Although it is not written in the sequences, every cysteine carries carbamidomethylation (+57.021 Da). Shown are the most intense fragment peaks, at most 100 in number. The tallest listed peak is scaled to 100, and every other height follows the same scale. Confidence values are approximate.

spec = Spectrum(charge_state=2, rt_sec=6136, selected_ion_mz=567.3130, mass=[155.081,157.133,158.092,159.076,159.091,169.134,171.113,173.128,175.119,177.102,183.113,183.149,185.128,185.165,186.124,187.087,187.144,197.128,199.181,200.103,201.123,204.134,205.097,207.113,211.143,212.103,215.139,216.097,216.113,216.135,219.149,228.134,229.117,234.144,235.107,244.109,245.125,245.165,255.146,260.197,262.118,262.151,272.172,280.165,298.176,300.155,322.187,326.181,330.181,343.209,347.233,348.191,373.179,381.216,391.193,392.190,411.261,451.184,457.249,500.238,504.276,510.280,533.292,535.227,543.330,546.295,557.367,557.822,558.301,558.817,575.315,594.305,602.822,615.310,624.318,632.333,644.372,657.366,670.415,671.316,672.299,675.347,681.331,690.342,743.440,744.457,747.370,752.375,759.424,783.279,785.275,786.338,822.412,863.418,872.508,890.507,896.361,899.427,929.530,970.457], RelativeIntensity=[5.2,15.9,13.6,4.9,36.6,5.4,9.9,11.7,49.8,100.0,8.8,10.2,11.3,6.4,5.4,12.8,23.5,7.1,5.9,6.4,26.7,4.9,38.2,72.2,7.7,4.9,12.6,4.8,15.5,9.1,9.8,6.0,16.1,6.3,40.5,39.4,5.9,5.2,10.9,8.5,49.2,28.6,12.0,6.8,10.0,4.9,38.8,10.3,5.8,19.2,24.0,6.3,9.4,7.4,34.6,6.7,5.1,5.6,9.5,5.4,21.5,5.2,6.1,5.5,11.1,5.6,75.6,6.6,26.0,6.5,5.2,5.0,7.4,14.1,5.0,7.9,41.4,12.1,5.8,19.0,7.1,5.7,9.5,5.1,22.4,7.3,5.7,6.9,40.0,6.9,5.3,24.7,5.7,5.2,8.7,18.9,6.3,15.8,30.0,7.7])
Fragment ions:
177.102  a_2+
187.087  b_2-H2O+
205.097  b_2+
244.109  b_3-H2O+
260.197  y_2+
262.118  b_3+
280.165  internal-PLS-H2O
298.176  internal-PLS
347.233  y_3+
411.261  internal-PLSL
557.367  y_5+
759.424  y_7+
872.508  y_8+
929.530  y_9+
What it could be:
1) GFGLSDPLSLK | firm, 99%
Elemental formula: C52H84N12O16
Monoisotopic mass: 1132.6128 Da
Intensity explained: 29%
Cleavages seen: 6 of 10
Probable co-eluting peptide: YAIDFSDFR (2+), giving y_1+ 175.119, b_2+ 235.107, y_2+ 322.187, b_3+ 348.191, y_5+ 671.316, y_6+ 786.338, y_7+ 899.427, y_8+ 970.457

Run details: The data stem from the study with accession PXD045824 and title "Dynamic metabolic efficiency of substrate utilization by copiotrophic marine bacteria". The study's record names Alteromonas macleodii and Ruegeria pomeroyi DSS-3. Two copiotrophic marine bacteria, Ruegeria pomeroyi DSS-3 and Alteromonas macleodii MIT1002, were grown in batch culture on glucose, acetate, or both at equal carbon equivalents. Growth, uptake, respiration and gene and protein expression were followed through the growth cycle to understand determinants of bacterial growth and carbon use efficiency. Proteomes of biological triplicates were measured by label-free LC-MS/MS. Sample conditions: strain: DSS-3; material: cells; medium: glucose + acetate. The protein sample was treated with trypsin for digestion. Acquisition instrument: Orbitrap Fusion.